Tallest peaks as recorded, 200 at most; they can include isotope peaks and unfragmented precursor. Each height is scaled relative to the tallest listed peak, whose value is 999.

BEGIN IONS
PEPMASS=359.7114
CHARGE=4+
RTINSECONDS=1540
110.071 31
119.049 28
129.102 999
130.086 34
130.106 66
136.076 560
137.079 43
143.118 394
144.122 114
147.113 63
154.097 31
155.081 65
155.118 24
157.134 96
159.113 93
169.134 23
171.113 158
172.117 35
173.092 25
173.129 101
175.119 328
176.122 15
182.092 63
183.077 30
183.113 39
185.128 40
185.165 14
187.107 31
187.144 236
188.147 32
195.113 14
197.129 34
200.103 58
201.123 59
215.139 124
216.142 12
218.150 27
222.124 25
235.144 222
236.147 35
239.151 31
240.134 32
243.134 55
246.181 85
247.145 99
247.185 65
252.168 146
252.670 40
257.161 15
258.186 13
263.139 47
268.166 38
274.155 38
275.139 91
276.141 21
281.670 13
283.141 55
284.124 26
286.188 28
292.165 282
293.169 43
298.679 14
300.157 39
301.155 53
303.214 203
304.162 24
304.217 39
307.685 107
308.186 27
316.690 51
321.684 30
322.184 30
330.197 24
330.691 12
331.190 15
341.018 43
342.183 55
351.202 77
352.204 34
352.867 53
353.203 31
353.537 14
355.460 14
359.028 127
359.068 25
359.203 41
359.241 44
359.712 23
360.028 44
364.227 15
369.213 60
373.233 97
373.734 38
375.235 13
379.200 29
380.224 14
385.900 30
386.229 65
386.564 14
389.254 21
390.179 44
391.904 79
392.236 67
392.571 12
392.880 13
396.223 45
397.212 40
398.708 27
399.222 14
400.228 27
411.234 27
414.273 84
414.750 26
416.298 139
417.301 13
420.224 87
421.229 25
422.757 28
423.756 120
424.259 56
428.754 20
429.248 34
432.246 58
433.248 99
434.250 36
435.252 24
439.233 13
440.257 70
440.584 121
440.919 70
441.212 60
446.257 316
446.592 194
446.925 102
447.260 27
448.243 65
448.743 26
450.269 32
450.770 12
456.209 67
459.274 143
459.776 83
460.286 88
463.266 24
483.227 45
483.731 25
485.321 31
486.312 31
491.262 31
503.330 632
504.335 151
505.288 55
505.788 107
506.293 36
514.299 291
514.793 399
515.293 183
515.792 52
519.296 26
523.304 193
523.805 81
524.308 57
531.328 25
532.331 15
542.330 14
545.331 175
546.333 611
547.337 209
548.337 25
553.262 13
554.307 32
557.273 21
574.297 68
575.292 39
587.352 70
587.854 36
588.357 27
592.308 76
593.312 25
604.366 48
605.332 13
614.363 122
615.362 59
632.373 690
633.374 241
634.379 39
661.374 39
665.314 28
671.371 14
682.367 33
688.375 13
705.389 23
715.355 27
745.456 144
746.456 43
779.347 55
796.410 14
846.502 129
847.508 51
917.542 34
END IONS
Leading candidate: VYKQATIESLKR [99%]
Formula: C64H110N18O19
Calculated monoisotopic mass: 1434.8195 Da
Precursor error: -2.1 ppm
Explained intensity: 54%
Cleavages seen: 11 of 11
From protein: Transcription elongation factor A N-terminal and central domain-containing protein 2 (TCEANC2, Q96MN5)
Species: Homo sapiens
Precursor neutral mass: 1434.816 Da
Residues whose order the peaks leave open: none
Fragment annotation: 136.08 is Y immonium, 137.08 is Y immonium isotope, 155.08 is int AT-H2O, 173.09 is int AT, 173.13 is int SL-CO, 175.12 is y1, 176.12 is y1 isotope, 183.11 is int SL-H2O, 187.14 is int TI-CO, 188.15 is int TI-CO isotope, 197.13 is int TI-H2O, 200.10 is int QA, 201.12 is int SL, 215.14 is int TI, 216.14 is int TI isotope, 235.14 is a2, 236.15 is a2 isotope, 243.13 is int IE, 252.17 is y4++, 252.67 is y4++ isotope, 257.16 is int KQ, 263.14 is b2, 286.19 is y2-NH3, 292.17 is int YK, 293.17 is int YK isotope, 303.21 is y2, 304.22 is y2 isotope, 307.69 is y5-H2O++, 308.19 is y5-H2O++ isotope, 316.69 is y5++, 355.46 is parent-NH3++++, 359.71 is parent++++, 364.23 is y6-H2O++, 373.23 is y6++, 373.73 is y6++ isotope, 391.90 is y10+++, 392.24 is y10+++ isotope, 392.57 is y10+++ 2nd isotope, 414.75 is y7-H2O++, 416.30 is y3, 417.30 is y3 isotope, 420.22 is int YKQ, 421.23 is int YKQ isotope, 423.76 is y7++, 424.26 is y7++ isotope, 429.25 is int KQAT, 446.26 is y11+++, 446.59 is y11+++ isotope, 446.93 is y11+++ 2nd isotope, 447.26 is y11+++ 3rd isotope, 450.27 is y8-H2O++, 450.77 is y8-H2O++ isotope, 459.27 is y8++, 459.78 is y8++ isotope, 485.32 is y4-H2O, 491.26 is int YKQA, 503.33 is y4, 504.34 is y4 isotope, 514.30 is y9-H2O++, 514.79 is y9-NH3++, 515.29 is y9-NH3++ isotope, 515.79 is y9-NH3++ 2nd isotope, 519.30 is b4, 523.30 is y9++, 523.81 is y9++ isotope, 524.31 is y9++ 2nd isotope, 587.35 is y10++, 587.85 is y10++ isotope, 588.36 is y10++ 2nd isotope, 614.36 is y5-H2O, 615.36 is y5-H2O isotope, 632.37 is y5, 633.37 is y5 isotope, 634.38 is y5 2nd isotope, 745.46 is y6, 746.46 is y6 isotope, 846.50 is y7, 847.51 is y7 isotope, 917.54 is y8

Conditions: The origin of the sample is Homo sapiens. Digest: trypsin. The data were collected using HCD fragmentation.